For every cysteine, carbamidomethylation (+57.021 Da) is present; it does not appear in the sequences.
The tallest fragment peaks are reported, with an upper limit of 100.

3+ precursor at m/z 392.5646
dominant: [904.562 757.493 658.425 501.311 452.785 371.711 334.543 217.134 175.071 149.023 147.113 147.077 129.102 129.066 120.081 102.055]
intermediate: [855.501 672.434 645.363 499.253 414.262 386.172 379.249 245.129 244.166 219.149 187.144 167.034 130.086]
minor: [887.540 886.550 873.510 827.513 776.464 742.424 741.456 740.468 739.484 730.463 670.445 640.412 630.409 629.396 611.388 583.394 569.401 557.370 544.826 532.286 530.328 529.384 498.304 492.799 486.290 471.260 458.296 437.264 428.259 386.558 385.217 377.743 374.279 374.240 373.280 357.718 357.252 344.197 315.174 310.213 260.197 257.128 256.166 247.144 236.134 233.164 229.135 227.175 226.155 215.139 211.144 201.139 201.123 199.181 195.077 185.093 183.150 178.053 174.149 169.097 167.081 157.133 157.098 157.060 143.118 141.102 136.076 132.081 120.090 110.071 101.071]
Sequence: SSPFVERLLK
Confidence: 99%
Theoretical neutral mass: 1174.6710 Da
Mass error: +0.8 ppm
Explained intensity: 67%
Bonds covered: 9 of 9
From protein: Endoplasmin (HSP90B1, P14625)
Neutral mass: 1174.672 Da
Residues whose order the peaks leave open: none
Marked peaks: 102.055 E immonium | 120.081 F immonium | 129.102 y1-H2O | 130.086 y1-NH3 | 147.077 a2 | 147.113 y1 | 157.060 b2-H2O | 157.098 SP-CO internal | 167.081 SP-H2O internal | 175.071 b2 | 185.093 SP internal | 187.144 y3(2+) | 199.181 LL-CO internal | 217.134 PF-CO internal | 219.149 FV-CO internal | 227.175 LL internal | 245.129 PF internal | 247.144 FV internal | 260.197 y2 | 334.543 y8(3+) | 344.197 PFV internal | 373.280 y3 | 379.249 y6(2+) | 385.217 VER internal | 386.558 parent-H2O(3+) | 452.785 y7(2+) | 492.799 y8-NH3(2+) | 498.304 VERL internal | 501.311 y8(2+) | 529.384 y4 | 532.286 FVER internal | 544.826 y9(2+) | 640.412 y5-H2O | 658.425 y5 | 739.484 y6-H2O | 740.468 y6-NH3 | 742.424 PFVERL internal | 757.493 y6 | 886.550 y7-H2O | 887.540 y7-NH3 | 904.562 y7

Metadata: The sample was prepared from Homo sapiens. Recorded for this sample: method: Q Exactive, LC-MS/MS. The fragments were produced by HCD.